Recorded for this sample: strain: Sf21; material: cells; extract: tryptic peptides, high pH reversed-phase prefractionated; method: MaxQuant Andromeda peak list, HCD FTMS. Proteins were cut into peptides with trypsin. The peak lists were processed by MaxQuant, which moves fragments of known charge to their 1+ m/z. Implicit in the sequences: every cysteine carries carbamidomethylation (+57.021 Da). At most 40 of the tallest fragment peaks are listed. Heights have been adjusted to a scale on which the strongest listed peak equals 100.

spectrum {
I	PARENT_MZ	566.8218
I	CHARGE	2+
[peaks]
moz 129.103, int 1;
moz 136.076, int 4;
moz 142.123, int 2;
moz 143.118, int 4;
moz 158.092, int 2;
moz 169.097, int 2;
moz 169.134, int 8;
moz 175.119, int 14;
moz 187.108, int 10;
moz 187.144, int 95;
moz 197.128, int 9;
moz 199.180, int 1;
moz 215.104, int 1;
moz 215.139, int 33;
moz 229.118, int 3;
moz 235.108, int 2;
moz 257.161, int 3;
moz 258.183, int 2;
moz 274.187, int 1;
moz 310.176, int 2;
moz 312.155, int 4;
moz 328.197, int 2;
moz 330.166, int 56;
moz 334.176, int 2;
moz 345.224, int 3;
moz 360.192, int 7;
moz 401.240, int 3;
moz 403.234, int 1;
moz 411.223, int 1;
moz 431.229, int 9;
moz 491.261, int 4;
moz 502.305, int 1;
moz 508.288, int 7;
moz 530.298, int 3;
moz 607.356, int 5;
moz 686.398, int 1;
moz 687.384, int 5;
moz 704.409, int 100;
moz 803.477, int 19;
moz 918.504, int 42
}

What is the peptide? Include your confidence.
TLDVPVYAVR
Confidence in the match: 99%

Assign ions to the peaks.
136.08 Y immonium | 158.09 y1-NH3 | 175.12 y1 | 187.11 internal DV-CO | 187.14 a2 | 197.13 b2-H2O | 215.10 internal DV | 215.14 b2 | 229.12 internal LD | 235.11 internal YA | 257.16 y2-NH3 | 274.19 y2 | 312.16 b3-H2O | 328.20 y3-NH3 | 330.17 b3 | 334.18 internal VYA | 345.22 y3 | 360.19 internal PVY | 411.22 b4-H2O | 431.23 internal PVYA | 491.26 y4-NH3 | 508.29 y4 | 530.30 internal PVYAV | 607.36 y5 | 687.38 y6-NH3 | 704.41 y6 | 803.48 y7 | 918.50 y8

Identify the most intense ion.
m/z 704.409 is labelled y6, which refers to the last 6 residues (PVYAVR), charge 1+.

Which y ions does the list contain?
y1, y2, y3, y4, y5, y6, y7 and y8.

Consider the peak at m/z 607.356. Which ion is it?
You are looking at y5 at m/z 607.356, which corresponds to the last 5 residues (VYAVR), charge 1+.